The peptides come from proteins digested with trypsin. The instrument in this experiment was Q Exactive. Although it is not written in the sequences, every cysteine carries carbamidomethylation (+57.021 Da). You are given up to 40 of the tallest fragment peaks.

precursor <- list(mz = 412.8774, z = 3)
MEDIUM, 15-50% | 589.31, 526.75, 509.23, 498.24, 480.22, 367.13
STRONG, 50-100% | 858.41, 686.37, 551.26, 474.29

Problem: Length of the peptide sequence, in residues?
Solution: Number of residues: 11.

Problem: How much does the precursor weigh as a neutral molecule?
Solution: 1235.610 Da, i.e. (m/z − 1.00728) × 3.

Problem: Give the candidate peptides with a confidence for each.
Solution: ALGHGDPDWLR
Assignment confidence: 99%

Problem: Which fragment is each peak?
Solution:
474.29	y3
686.37	y5
858.41	y7
551.26	b6
589.31	y4
498.24	y8^2+
526.75	y9^2+

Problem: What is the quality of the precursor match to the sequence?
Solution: Against the calculated m/z of 412.8755, the error is +4.6 ppm.

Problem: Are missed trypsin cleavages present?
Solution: The peptide contains none.

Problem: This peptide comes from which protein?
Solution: Acetylornithine aminotransferase, chloroplastic/mitochondrial (WIN1, Q9M8M7), residues 107 to 117 (not unique: other genes encoding it, 3).

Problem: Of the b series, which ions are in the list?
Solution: b6.